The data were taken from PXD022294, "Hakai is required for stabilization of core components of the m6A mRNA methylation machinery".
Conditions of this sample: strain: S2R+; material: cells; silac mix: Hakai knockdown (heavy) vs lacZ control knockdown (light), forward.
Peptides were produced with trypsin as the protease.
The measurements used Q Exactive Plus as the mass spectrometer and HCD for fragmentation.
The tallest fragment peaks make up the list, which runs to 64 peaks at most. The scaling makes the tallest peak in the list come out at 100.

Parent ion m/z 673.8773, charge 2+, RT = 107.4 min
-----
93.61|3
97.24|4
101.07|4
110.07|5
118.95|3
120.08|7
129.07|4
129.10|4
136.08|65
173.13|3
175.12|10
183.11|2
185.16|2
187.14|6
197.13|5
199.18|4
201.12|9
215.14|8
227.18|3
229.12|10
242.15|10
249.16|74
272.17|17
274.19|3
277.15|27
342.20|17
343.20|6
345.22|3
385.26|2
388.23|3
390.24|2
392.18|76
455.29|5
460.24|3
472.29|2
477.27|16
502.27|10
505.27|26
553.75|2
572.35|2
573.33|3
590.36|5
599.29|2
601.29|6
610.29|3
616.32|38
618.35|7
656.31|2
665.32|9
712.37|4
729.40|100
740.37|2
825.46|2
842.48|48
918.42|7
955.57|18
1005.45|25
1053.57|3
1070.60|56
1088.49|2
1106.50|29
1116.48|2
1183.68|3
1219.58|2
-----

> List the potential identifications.
1. YLDLILNNNVR (99%)

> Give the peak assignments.
y6 729.40
b3 392.18
a2 249.16
immonium Y 136.08
y9 1070.60
y7 842.48
y5 616.32
b2 277.15
b4 505.27
y8 955.57
int(LDL) 342.20
a4 477.27
y1 175.12
y4 502.27
int(LD) 229.12
int(LD-CO) 201.12
b5 618.35
a5 590.36
int(LDLI) 455.29
int(LI-CO) 199.18
y6-NH3 712.37
int(LI) 227.18
y3 388.23
y2 274.19
y10 1183.68
y9-NH3 1053.57
y5-NH3 599.29
y7-NH3 825.46

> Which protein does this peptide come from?
Lysine--tRNA ligase (Aats-lys-RC, G7H7Z0), residues 247 to 257; it is shared, with other genes numbering 1.